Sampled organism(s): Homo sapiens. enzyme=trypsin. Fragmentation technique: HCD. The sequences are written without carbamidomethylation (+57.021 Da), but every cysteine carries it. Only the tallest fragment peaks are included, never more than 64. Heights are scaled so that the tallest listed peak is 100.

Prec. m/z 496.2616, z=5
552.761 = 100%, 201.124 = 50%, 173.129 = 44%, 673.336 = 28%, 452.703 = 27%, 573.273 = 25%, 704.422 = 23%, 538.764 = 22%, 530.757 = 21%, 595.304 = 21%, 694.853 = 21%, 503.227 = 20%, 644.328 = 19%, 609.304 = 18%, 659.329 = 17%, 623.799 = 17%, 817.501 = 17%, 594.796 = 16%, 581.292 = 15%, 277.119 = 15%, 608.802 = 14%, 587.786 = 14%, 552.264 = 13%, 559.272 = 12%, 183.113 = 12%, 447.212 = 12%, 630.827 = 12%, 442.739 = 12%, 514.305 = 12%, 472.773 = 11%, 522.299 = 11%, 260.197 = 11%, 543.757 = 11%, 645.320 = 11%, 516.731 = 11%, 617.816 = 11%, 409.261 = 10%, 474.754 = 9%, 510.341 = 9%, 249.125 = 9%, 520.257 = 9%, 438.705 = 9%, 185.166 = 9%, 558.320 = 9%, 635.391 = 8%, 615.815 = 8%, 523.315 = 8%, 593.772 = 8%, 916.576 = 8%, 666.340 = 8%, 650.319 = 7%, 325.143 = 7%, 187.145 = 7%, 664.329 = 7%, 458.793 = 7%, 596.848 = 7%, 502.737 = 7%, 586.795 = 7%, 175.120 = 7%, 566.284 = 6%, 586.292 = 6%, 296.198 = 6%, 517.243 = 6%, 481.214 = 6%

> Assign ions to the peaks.
mz,ion
173.129,a2
183.113,b2-H2O
187.145,y3^2
201.124,b2
260.197,y2
409.261,y7^2
458.793,y8^2
510.341,y4
514.305,y9-H2O^2
520.257,b10^2
523.315,y9^2
593.772,b11^2
596.848,y10^2
704.422,y6
817.501,y7
916.576,y8

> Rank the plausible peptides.
1. ISGVNGTHICM[Oxidation]VFEVLGHHLLK	99%

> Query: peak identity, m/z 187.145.
The peak at m/z 187.145 comes from y3^2, that is, the last 3 residues (LLK), charge 2+.

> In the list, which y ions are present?
y2, y3, y4, y6, y7, y8, y9 and y10.

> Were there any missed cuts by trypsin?
No, none.

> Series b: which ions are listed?
b2, b10 and b11.